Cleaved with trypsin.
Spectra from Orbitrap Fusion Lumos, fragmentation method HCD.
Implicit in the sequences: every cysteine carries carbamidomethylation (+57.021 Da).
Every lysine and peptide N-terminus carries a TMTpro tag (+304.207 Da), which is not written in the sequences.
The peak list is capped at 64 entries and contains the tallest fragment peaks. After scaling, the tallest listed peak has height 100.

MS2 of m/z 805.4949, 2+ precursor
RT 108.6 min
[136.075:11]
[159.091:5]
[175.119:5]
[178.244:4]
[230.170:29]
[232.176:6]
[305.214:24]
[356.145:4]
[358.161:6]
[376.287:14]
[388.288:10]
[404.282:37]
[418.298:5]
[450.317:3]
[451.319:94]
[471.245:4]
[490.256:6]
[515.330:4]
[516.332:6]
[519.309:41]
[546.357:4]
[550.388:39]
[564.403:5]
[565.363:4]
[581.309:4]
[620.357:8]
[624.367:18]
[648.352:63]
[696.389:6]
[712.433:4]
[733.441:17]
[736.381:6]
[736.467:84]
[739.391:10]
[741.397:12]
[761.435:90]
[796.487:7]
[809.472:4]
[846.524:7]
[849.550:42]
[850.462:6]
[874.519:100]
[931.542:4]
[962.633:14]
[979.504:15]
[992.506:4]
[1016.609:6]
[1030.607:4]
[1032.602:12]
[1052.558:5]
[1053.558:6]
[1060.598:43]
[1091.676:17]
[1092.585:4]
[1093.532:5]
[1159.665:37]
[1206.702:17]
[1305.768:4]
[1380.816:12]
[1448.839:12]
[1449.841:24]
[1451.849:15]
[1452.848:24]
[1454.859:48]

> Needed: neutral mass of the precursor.
1608.975 Da, found by subtracting 1.00728 from the m/z and multiplying the difference by 2.

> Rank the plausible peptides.
VDEIIWVK (prob. 99%)

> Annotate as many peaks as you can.
y1 451.32 | y2 550.39 | y3 736.47 | y4 849.55 | y5 962.63 | y6 1091.68 | y7 1206.70 | b1 404.28 | b2 519.31 | b3 648.35 | b4 761.44 | b5 874.52 | b6 1060.60 | b7 1159.67 | a1 376.29 | a3 620.36 | a4 733.44 | a5 846.52 | a6 1032.60 | precursor-18^2+ 796.49 | int. DEI 358.16 | int. DEII 471.25 | imm W 159.09 | tag ion 305.21

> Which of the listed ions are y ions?
y1, y2, y3, y4, y5, y6 and y7.

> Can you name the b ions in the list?
b1, b2, b3, b4, b5, b6 and b7.

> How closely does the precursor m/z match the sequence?
m/z calculated: 805.4941. Resulting error: +1.0 ppm.